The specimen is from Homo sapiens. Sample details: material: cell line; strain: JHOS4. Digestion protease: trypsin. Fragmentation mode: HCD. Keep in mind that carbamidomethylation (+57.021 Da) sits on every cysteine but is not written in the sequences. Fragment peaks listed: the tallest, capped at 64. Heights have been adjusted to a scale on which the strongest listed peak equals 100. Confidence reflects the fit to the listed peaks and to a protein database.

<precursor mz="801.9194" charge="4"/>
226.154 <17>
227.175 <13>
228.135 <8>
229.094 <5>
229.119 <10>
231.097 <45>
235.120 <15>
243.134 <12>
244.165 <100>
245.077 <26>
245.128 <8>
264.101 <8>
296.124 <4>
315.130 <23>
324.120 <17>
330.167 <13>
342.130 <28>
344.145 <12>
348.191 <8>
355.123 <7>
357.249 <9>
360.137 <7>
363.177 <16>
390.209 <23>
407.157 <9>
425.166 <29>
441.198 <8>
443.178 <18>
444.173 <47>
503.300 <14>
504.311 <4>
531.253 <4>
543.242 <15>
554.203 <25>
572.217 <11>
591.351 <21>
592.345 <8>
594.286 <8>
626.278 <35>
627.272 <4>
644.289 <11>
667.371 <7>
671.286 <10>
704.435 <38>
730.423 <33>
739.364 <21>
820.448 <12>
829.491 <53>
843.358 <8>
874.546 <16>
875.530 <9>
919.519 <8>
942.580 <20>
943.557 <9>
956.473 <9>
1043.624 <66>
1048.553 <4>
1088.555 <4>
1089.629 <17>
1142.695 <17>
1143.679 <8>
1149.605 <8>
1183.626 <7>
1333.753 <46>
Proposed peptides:
1) ETETEVLLLEHDVPHQPFSQAVLSFLPK as its M+1 isotope - 55%
2) ETETEVLLLEHDVPHQ(+0.98)PFSQAVLSFLPK - 30%
The 1 Da shift has two readings: isotope or deamidation.
Assignments, assuming the first:
mz,ion
226.154,y2-H2O
231.097,b2
244.165,y2
330.167,int. TEV
342.130,b3-H2O
348.191,int. LSF
357.249,y3
360.137,b3
363.177,int. PHQ
443.178,b4-H2O
504.311,y4
531.253,int. PFSQA
572.217,b5-H2O
591.351,y5
667.371,y12^2
671.286,b6-H2O
704.435,y6
874.546,y8
1088.555,y19^2
1089.629,y10
1333.753,y12